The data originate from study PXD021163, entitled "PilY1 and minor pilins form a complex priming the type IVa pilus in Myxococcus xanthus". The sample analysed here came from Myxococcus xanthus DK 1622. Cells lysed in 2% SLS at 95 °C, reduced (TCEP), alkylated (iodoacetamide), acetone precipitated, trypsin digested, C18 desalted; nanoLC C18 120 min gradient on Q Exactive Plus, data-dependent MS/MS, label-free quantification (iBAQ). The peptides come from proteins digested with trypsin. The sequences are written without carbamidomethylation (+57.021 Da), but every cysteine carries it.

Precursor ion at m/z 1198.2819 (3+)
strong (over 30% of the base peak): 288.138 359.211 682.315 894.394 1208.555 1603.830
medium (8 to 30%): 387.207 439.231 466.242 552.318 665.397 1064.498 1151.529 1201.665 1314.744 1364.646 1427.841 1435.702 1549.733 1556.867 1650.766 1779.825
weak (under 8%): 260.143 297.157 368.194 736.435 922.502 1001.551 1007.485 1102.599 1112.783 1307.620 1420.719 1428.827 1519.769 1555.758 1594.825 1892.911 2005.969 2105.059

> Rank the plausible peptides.
VGMVPAGAAALIAAGHTVLIETNAGVGSGIPDSEYQR
Estimated confidence: 99%

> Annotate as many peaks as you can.
- y3, 466.242
- y5, 682.315
- y7, 894.394
- y8, 1007.485
- y9, 1064.498
- y10, 1151.529
- y11, 1208.555
- y12, 1307.620
- y13, 1364.646
- y14, 1435.702
- y15, 1549.733
- y16, 1650.766
- y17, 1779.825
- y18, 1892.911
- y19, 2005.969
- y20, 2105.059
- y31++, 1519.769
- y33++, 1603.830
- b3, 288.138
- b4, 387.207
- y33-H2O++, 1594.825
- a3, 260.143
- a4, 359.211
- internal PAGA, 297.157
- internal PAGAA, 368.194
- internal PAGAAA, 439.231

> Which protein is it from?
Alanine dehydrogenase (ald, Q1D4V2), residues 16 to 52.